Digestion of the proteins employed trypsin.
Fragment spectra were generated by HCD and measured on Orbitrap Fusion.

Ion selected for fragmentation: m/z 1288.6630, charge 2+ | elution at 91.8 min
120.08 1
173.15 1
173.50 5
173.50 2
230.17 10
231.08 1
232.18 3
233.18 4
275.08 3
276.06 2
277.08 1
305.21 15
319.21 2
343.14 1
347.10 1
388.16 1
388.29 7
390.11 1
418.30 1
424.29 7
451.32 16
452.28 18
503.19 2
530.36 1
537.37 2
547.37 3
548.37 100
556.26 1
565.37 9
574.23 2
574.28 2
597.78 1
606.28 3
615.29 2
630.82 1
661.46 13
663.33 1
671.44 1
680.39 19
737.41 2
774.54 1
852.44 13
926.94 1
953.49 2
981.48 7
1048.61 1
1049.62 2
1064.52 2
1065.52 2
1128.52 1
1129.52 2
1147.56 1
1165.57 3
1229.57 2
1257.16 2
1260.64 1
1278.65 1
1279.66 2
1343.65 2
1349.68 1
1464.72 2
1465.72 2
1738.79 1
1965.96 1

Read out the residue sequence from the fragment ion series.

The neutral mass calculated from the precursor m/z 1288.6630 and charge 2+ is 2575.311 Da.

The y ladder begins at 19.018 (water plus a proton) and is read from the C-terminus:
y1 451.32: +432.30 = K(+304.21)
y2 548.37: +97.05 = P
y3 661.46: +113.09 = L/I
y4 774.54: +113.08 = L/I
y6 1048.61: +274.07 = a gap (could be C(+57.02) + N, in either order)
Intact peptide (MH+) less the final y ion: 1527.71 = residues not identified by this step

b ladder (N-terminus first), start = proton (1.007):
b1 452.28: +451.27 = F with the terminal +304.21
b2 565.37: +113.09 = L/I
b3 680.39: +115.02 = D
b4 737.41: +57.02 = G
b5 852.44: +115.03 = D
b6 981.48: +129.04 = E
b7 1128.52: +147.04 = M(+15.99)
b8 1229.57: +101.05 = T

The complement of y 1048.61 lies 299.15 from b 1229.57: a gap (could be L/I + W, in either order)

These steps get as far as (+304.21)-FLDGDEM(+15.99)T[gap 299.15][gap 274.07]LLPK(+304.21), leaving the gaps open. L stands for leucine or isoleucine, which have the same mass.

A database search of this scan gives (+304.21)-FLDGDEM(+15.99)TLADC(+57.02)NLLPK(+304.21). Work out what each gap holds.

Gap 299.15 -> LAD (299.148)
Gap 274.07 -> C(+57.02)N (274.074)
Whole peptide: calculated 2575.316 Da, measured 2575.311.

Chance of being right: 99%
Explained peaks:
ion	m/z
y2	548.37
b3	680.39
b1	452.28
y1	451.32
tag ion	305.21
y3	661.46
b5	852.44
b2	565.37
b6	981.48
a1	424.29
internal C(+57.02)N	275.08
b8-CH4SO	1165.57
a6	953.49
b4	737.41
precursor-H2O++	1279.66
b7-CH4SO isotope	1065.52
b7-CH4SO	1064.52
b8	1229.57
a2	537.37
internal DC(+57.02)NL	503.19
b11-CH4SO isotope	1465.72
internal DC(+57.02)	276.06
y6 isotope	1049.62
b7 isotope	1129.52
b11-CH4SO	1464.72
internal DC(+57.02)N	390.11
y4	774.54
b10-CH4SO	1349.68
y2-H2O	530.36
internal C(+57.02)NL	388.16
b9-CH4SO	1278.65
y6	1048.61
internal EM(+15.99)	277.08
b7	1128.52
internal ADC(+57.02)	347.10
immonium F	120.08
b13-CH4SO	1738.79